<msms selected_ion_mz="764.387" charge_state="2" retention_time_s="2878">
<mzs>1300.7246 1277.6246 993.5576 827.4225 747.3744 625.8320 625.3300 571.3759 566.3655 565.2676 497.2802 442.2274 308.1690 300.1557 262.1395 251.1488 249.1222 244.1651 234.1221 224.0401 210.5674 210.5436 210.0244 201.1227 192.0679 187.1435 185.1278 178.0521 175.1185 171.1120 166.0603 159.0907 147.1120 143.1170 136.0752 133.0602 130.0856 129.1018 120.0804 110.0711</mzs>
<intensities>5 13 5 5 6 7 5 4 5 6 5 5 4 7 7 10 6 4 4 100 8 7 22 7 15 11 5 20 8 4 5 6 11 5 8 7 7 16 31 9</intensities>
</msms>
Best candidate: LHGWQLLDEFNR
ID confidence: 90%
Molecular formula: C70H102N20O19; Share of listed intensity explained: 21%; Neutral mass: 1526.759 Da; Order taken from the database: L1-H2, W4-D8, E9-N11
Ions assigned: imm H = 110.0711 | imm F = 120.0804 | imm W = 159.0907 | y1 = 175.1185 | b2 = 251.1488 | b3 = 308.1690 | y4 = 565.2676 | y10 = 1277.6246

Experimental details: enzyme=trypsin. Acquisition instrument: Q Exactive HF.